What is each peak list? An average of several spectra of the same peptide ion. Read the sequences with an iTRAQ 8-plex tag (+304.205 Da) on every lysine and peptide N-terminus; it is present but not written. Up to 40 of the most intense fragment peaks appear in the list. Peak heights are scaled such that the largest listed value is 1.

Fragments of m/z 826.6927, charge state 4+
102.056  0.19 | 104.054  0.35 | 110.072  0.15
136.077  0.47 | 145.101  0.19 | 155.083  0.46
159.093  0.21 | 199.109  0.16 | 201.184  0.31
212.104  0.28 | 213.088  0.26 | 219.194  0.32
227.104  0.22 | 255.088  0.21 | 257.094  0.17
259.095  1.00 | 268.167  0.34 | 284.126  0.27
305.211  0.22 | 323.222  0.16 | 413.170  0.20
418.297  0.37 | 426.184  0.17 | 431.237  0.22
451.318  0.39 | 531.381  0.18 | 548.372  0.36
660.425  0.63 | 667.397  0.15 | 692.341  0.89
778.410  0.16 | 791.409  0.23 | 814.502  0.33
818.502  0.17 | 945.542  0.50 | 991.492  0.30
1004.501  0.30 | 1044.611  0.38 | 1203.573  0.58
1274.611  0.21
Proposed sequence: ILEPGMVLTVEPGLYIAPDAEVPEQYR
Probability: 90%
Chemical formula: C144[13C]7H239N34[15N]O45S | Theoretical neutral mass: 3302.7415 Da | Backbone bonds with an ion: 11 of 26 | From protein: Xaa-Pro aminopeptidase (pepP, P15034) | Protein positions: 374-400 | Species: Escherichia coli
Identified fragments: y5 692.341; y6 791.409; y8 991.492; y10 1203.573; y11 1274.611; b1 418.297; b2 531.381; b3 660.425; b5 814.502; b6 945.542; b7 1044.611; internal-PG 155.083; internal-EP-CO 199.109; internal-PD 213.088; internal-EP 227.104; internal-PGL 268.167; internal-EPG 284.126; internal-PDAE 413.170; internal-PGLY 431.237; imm E 102.056; imm M 104.054; imm Y 136.077; intact tag 305.211

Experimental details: The analysed material came from Escherichia coli. Precursors were fragmented using HCD.